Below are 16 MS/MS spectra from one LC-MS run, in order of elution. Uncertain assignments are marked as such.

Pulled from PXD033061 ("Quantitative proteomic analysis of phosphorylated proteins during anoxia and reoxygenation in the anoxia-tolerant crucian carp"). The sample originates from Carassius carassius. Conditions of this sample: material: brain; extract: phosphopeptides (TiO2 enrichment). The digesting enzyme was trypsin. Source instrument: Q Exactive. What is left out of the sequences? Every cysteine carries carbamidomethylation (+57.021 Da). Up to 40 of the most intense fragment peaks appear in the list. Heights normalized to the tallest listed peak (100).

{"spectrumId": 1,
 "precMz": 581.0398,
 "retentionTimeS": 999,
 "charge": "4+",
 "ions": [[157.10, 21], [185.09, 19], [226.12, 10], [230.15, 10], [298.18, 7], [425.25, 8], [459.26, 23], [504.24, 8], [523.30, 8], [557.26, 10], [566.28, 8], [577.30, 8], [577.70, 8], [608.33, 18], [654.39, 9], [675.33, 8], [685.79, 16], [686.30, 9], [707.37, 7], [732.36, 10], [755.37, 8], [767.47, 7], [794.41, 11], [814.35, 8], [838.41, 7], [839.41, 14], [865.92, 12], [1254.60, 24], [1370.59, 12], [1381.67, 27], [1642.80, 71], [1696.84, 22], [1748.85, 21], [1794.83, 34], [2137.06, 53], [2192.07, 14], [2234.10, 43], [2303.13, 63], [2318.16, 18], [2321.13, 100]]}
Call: SPLTKPAQKPDTDKTSS[+79.9663]PTNK
Assignment confidence: likely, 65%
Runners-up: SPLTKPAQKPDTDKTS[+79.9663]SPTNK [unlikely, 15%]; SPLTKPAQKPDTDKT[+79.9663]SSPTNK [unlikely, 10%]
Source protein: AP2-interacting clathrin-endocytosis protein isoform X1 (btbd8, A0A6P6PEK1)
Fragment assignments for the leading candidate: 2321.13 (prec), 2137.06 (y19), 2234.10 (y20), 1794.83 (y16), 459.26 (y4), 1696.84 (y16-H3PO4), 157.10 (a2), 185.09 (b2), 685.79 (y12^2+), 1370.59 (y12), 675.33 (y18^3+), 425.25 (int. KPAQ), 298.18 (b3)

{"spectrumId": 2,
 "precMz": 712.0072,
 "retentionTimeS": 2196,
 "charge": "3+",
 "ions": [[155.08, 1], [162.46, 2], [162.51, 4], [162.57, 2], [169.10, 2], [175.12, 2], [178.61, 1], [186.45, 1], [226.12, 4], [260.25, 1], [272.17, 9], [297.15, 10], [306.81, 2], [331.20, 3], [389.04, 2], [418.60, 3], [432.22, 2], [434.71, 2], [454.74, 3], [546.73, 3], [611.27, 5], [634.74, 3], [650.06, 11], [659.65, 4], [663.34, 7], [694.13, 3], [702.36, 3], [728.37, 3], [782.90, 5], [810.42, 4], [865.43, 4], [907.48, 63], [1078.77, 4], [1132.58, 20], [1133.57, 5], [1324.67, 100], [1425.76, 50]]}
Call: S[+79.9663]APAQSSPPVPQPPTHTAQR
Assignment confidence: possible, 45%
Runners-up: SAPAQSS[+79.9663]PPVPQPPTHTAQR [unlikely, 30%]; SAPAQS[+79.9663]SPPVPQPPTHTAQR [unlikely, 10%]
Source protein: Spectrin beta chain, non-erythrocytic 1 (LOC113061725, A0A6P6LQX3)
Fragment assignments for the leading candidate: 907.48 (y8), 1425.76 (y13), 1132.58 (y10), 297.15 (int. PAQ), 611.27 (b7-H3PO4), 810.42 (y7), 226.12 (int. PQ), 175.12 (y1), 169.10 (int. AP)

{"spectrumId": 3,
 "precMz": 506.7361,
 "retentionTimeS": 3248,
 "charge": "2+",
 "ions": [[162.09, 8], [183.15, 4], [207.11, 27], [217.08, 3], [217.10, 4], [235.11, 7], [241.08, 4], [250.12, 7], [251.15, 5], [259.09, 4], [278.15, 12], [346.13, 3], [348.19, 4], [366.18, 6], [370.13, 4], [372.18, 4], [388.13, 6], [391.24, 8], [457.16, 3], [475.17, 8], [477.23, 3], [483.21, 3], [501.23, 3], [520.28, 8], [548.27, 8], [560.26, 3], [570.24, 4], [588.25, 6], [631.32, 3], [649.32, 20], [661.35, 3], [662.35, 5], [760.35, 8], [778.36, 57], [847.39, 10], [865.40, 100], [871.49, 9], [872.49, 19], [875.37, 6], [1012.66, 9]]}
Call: FSEEELMK
Assignment confidence: confident, 99%
Runners-up: none close
PTMs: none; Intensity explained: 72%; Cleavages seen: 6 of 7; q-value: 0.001
Fragment assignments: 865.40 (y7), 778.36 (y6), 207.11 (a2), 649.32 (y5), 278.15 (y2), 847.39 (y7-H2O), 475.17 (int. SEEE), 760.35 (y6-H2O), 520.28 (y4), 391.24 (y3), 235.11 (b2), 388.13 (int. EEE), 259.09 (int. EE), 372.18 (int. EEL), 217.10 (b2-H2O), 241.08 (int. EE-H2O), 370.13 (int. EEE-H2O), 631.32 (y5-H2O), 217.08 (int. SE)

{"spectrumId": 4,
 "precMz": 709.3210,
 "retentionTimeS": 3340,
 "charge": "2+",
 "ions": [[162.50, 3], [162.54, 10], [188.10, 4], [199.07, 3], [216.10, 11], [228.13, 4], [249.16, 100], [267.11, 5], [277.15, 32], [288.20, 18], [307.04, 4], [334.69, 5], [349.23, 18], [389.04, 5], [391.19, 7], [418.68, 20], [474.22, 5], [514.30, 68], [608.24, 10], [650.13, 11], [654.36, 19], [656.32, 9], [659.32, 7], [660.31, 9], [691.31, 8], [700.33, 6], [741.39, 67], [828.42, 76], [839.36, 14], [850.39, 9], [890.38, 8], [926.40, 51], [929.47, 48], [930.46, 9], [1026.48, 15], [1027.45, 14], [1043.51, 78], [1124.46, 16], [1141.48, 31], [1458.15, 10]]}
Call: YLNTSSAS[+79.9663]PELR
Assignment confidence: confident, 98%
Runners-up: none close
PTMs: phosphorylation on S8; Intensity explained: 78%; Cleavages seen: 6 of 11
Fragment assignments: 249.16 (a2), 1043.51 (y10-H3PO4), 828.42 (y8-H3PO4), 514.30 (y4), 741.39 (y7-H3PO4), 926.40 (y8), 929.47 (y9-H3PO4), 277.15 (b2), 1141.48 (y10), 654.36 (y6-H3PO4), 288.20 (y2), 1124.46 (y10-NH3), 839.36 (y7), 1027.45 (y9), 216.10 (int. NT), 391.19 (b3), 700.33 (prec-H2O^2+), 188.10 (int. NT-CO), 228.13 (int. LN)

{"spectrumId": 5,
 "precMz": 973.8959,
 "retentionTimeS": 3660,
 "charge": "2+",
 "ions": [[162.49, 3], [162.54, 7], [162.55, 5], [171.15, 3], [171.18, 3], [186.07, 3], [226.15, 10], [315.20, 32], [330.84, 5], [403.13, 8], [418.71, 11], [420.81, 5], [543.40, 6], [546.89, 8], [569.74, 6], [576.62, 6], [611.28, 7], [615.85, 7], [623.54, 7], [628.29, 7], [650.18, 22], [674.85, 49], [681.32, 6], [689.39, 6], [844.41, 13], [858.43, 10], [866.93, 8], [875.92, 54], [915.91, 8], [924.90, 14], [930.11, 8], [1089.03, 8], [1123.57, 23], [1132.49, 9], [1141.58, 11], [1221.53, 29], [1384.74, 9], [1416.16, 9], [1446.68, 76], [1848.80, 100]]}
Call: S[+79.9663]MSDPKPLS[+79.9663]PTSEDPAK
Assignment confidence: probable, 85%
Runners-up: none close
PTMs: phosphorylation on S1 and phosphorylation on S9; Intensity explained: 43%; Cleavages seen: 4 of 16
Fragment assignments: 1446.68 (y13), 674.85 (y13-H3PO4^2+), 315.20 (y3), 1221.53 (y11), 1123.57 (y11-H3PO4), 924.90 (prec-H3PO4^2+), 844.41 (y8), 226.15 (int. PK), 403.13 (b4-H3PO4), 611.28 (y11^2+), 628.29 (y6-H2O)

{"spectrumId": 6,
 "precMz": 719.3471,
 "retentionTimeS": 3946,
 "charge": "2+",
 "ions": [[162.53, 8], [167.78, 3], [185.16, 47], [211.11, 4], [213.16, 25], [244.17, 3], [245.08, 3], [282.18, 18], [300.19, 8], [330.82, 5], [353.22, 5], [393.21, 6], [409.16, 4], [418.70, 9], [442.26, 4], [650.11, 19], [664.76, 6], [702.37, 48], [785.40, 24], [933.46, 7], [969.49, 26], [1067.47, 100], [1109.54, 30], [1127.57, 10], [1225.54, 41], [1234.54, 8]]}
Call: VISAPST[+79.9663]PEDLTK
Assignment confidence: probable, 90%
Runners-up: none close
PTMs: phosphorylation on T7; Intensity explained: 77%; Cleavages seen: 4 of 12
Fragment assignments: 1067.47 (y9), 702.37 (y6), 185.16 (a2), 1225.54 (y11), 969.49 (y9-H3PO4), 213.16 (b2), 785.40 (y7-H3PO4), 282.18 (b3-H2O), 1127.57 (y11-H3PO4), 300.19 (b3), 393.21 (y7-H3PO4^2+), 353.22 (b4-H2O), 245.08 (int. ED)

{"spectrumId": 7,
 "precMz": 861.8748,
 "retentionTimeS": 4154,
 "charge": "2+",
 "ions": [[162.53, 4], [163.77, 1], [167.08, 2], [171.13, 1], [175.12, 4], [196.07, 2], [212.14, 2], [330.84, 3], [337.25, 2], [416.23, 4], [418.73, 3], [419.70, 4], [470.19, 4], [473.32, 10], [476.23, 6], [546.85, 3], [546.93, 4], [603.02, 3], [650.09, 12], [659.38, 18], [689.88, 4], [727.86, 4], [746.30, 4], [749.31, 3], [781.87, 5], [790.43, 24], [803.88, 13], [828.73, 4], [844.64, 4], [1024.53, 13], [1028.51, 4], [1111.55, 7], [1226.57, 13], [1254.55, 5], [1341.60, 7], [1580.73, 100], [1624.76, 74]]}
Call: TS[+79.9663]LDDSYAMGEGLKR
Assignment confidence: possible, 50%
Runners-up: T[+79.9663]SLDDSYAMGEGLKR [possible, 45%]
Fragment assignments for the leading candidate: 790.43 (y7), 659.38 (y6), 1226.57 (y11), 1024.53 (y9), 473.32 (y4), 1341.60 (y12), 1111.55 (y10), 175.12 (y1), 727.86 (y13^2+)

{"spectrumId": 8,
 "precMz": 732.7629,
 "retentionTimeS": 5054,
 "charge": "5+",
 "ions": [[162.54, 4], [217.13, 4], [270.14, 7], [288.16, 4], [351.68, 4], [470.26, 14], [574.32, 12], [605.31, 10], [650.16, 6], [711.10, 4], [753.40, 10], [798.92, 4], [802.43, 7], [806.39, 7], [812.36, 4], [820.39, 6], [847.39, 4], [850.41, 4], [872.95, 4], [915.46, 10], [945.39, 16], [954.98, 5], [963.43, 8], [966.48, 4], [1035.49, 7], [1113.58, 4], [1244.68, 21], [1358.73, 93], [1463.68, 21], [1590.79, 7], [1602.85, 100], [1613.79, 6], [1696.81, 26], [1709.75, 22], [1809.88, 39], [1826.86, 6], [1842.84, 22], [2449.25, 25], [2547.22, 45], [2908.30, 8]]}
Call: GSAPGPPAAGGPPVPSRPGAS[+79.9663]PDPFGGPPPQVPSRPNR
Assignment confidence: possible, 40%
Runners-up: GSAPGPPAAGGPPVPS[+79.9663]RPGASPDPFGGPPPQVPSRPNR [unlikely, 20%]
Fragment assignments for the leading candidate: 1602.85 (y15), 1358.73 (y13), 2547.22 (y24), 2449.25 (y24-H3PO4), 1244.68 (y11), 574.32 (y10^2+), 753.40 (y14^2+), 1590.79 (b19-NH3), 820.39 (b11), 1113.58 (b14), 966.48 (y28^3+)

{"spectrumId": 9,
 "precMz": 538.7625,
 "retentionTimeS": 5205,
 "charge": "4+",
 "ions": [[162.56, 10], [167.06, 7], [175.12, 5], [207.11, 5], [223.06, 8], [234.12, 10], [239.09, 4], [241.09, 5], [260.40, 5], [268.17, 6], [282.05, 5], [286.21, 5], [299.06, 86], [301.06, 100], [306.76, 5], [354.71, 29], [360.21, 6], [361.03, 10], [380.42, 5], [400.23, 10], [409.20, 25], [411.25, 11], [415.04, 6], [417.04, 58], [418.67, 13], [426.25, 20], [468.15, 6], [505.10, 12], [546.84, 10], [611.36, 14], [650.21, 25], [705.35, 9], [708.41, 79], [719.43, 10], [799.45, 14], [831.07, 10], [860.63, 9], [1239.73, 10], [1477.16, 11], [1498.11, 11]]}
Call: YKDANIMS[+79.9663]PGSSLPSLHVR
Assignment confidence: likely, 75%
Runners-up: YKDANIMSPGSS[+79.9663]LPSLHVR [unlikely, 5%]; YKDANIMSPGS[+79.9663]SLPSLHVR [unlikely, 5%]
Fragment assignments for the leading candidate: 708.41 (y6), 354.71 (y6^2+), 611.36 (y5), 411.25 (y3), 705.35 (b6), 175.12 (y1)

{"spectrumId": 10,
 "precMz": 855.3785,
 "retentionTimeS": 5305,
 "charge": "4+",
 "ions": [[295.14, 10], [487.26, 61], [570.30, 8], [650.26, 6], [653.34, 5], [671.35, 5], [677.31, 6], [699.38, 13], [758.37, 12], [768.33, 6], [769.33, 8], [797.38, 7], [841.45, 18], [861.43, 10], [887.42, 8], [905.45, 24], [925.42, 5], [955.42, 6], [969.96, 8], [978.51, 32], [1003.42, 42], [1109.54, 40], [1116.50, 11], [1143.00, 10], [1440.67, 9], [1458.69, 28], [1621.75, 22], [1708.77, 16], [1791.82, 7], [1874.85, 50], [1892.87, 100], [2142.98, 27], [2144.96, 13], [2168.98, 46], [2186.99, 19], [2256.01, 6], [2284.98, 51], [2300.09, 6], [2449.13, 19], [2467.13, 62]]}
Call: RVTINDAAHMPHDYSTT[+79.9663]PGGTLFSTT[+79.9663]PGGTR
Assignment confidence: possible, 50%
Runners-up: RVTINDAAHMPHDYST[+79.9663]TPGGTLFSTT[+79.9663]PGGTR [unlikely, 15%]; RVTINDAAHMPHDYSTTPGGT[+79.9663]LFSTT[+79.9663]PGGTR [unlikely, 10%]; RVTINDAAHMPHDYS[+79.9663]TTPGGTLFSTT[+79.9663]PGGTR [unlikely, 5%]
Fragment assignments for the leading candidate: 1892.87 (b17-H3PO4), 487.26 (y5), 2284.98 (b21-H2O), 1003.42 (y9), 1109.54 (b10), 978.51 (b9), 1458.69 (b13), 905.45 (y9-H3PO4), 1621.75 (b14), 841.45 (b8), 1708.77 (b15), 699.38 (b6), 758.37 (y8-H3PO4), 1116.50 (y10), 1143.00 (b21-H2O^2+), 1440.67 (b13-H2O), 570.30 (y6-H3PO4), 769.33 (y7), 1791.82 (b16-H2O), 650.26 (y6-H2O), 768.33 (b21^3+), 671.35 (y7-H3PO4)

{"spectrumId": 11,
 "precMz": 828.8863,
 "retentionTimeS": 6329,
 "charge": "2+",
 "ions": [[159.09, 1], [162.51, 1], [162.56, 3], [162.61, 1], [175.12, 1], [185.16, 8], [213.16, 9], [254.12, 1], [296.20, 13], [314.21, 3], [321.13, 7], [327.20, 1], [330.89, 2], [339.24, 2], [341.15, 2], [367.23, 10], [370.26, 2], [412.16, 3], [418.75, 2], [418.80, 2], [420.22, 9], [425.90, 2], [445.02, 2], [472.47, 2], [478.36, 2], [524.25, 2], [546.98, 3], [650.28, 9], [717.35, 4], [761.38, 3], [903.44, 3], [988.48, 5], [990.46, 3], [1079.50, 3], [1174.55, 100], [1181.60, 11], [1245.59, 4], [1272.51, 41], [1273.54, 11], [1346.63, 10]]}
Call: VLTAPSSWS[+79.9663]LDSGTR
Assignment confidence: probable, 95%
Runners-up: none close
PTMs: phosphorylation on S9; Intensity explained: 59%; Cleavages seen: 4 of 14
Fragment assignments: 1174.55 (y11-H3PO4), 296.20 (b3-H2O), 1346.63 (y13-H3PO4), 367.23 (b4-H2O), 420.22 (y4), 213.16 (b2), 185.16 (a2), 717.35 (y7-H3PO4), 1245.59 (y12-H3PO4), 990.46 (y9-H3PO4), 903.44 (y8-H3PO4), 314.21 (b3), 159.09 (imm W), 175.12 (y1)

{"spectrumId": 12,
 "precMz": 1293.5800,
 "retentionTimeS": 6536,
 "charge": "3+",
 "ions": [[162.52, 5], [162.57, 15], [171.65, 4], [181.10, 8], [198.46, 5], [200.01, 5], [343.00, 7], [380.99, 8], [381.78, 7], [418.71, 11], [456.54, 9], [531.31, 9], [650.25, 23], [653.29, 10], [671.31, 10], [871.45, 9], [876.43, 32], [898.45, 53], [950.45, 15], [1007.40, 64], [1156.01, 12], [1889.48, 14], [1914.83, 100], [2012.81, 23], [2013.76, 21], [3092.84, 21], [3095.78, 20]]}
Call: VQGEAVSNIPENTQTPTVPEES[+79.9663]EEEEVDETGVEVK
Assignment confidence: possible, 55%
Runners-up: none close
Fragment assignments: 1007.40 (y17^2+), 898.45 (b9), 876.43 (y8), 531.31 (y5)

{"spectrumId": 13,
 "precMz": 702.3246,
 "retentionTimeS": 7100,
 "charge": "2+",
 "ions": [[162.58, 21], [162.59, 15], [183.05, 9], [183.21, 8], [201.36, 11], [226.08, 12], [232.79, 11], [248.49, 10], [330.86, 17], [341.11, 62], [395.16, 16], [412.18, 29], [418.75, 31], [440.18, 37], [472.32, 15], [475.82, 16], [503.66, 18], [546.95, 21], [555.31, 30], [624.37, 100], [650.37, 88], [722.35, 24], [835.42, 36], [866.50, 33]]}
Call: [-17.0265]-QNDVEIPS[+79.9663]PTLK
Assignment confidence: likely, 65%
Runners-up: [-17.0265]-QNDVEIPSPT[+79.9663]LK [unlikely, 25%]
Source protein: Phosphodiesterase (pde4ba, A0A6P6PJT7)
Fragment assignments for the leading candidate: 624.37 (y6-H3PO4), 341.11 (b3), 440.18 (b4), 835.42 (y7), 866.50 (y8-H3PO4), 412.18 (a4), 722.35 (y6), 226.08 (b2)

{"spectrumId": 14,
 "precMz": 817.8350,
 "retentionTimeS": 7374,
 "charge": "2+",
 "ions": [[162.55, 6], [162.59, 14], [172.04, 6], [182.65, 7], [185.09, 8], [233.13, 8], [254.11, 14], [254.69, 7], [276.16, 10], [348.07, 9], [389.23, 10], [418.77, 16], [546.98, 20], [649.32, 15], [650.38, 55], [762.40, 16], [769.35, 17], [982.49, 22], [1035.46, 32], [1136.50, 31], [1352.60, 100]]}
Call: SPS[+79.9663]FTSEWDEIEK
Assignment confidence: probable, 95%
Runners-up: none close
PTMs: phosphorylation on S3; Intensity explained: 49%; Cleavages seen: 5 of 12; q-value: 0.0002; Source protein: Ankyrin repeat and SAM domain-containing protein 1A-like isoform X4 (LOC113094045, A0A6P6P3C5)
Fragment assignments: 1352.60 (y11-H3PO4), 1035.46 (y8), 1136.50 (y9), 254.11 (b3-H3PO4), 389.23 (y3), 276.16 (y2), 185.09 (b2)

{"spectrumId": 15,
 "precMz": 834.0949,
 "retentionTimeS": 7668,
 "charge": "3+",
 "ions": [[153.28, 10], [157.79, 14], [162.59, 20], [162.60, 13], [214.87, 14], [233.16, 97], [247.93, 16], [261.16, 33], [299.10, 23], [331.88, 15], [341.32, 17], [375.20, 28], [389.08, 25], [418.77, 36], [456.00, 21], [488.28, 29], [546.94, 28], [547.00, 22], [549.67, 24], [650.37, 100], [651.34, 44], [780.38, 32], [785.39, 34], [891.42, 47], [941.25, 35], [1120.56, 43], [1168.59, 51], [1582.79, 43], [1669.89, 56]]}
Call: FLSNQLSKPTTDFLQEYLNNK
Assignment confidence: probable, 90%
Runners-up: none close
PTMs: none; Intensity explained: 42%; Cleavages seen: 7 of 20; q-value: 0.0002; Source protein: A-kinase anchor protein 8-like isoform X2 (akap8l, A0A6P6N1U5)
Fragment assignments: 233.16 (a2), 1168.59 (y9), 891.42 (y7-NH3), 651.34 (y5), 1120.56 (b19^2+), 261.16 (b2), 780.38 (y6), 488.28 (y4), 375.20 (y3)

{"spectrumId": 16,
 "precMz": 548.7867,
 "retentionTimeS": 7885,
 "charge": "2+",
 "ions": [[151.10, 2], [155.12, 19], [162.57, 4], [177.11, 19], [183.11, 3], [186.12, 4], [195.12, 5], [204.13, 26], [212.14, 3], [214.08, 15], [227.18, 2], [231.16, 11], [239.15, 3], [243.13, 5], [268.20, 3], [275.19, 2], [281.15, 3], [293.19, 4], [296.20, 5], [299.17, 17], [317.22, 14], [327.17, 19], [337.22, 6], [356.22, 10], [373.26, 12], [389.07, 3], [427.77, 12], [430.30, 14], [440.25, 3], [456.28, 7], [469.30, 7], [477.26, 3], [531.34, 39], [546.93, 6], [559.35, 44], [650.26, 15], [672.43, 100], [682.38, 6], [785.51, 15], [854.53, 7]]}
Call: SGS[+79.9663]ILELIGK
Assignment confidence: confident, 98%
Runners-up: none close
PTMs: phosphorylation on S3; Intensity explained: 62%; Cleavages seen: 6 of 9; Source protein: Huntingtin (LOC113097521, A0A6P6PBV1)
Fragment assignments: 672.43 (y6), 559.35 (y5), 204.13 (y2), 327.17 (b4-H3PO4), 785.51 (y7), 214.08 (b3-H3PO4), 317.22 (y3), 430.30 (y4), 427.77 (y8-H3PO4^2+), 356.22 (int. ILE), 854.53 (y8-H3PO4), 469.30 (int. ILEL), 456.28 (y9-H3PO4^2+), 682.38 (b7-H3PO4), 243.13 (int. LE), 186.12 (y2-H2O), 440.25 (b5-H3PO4), 227.18 (int. IL)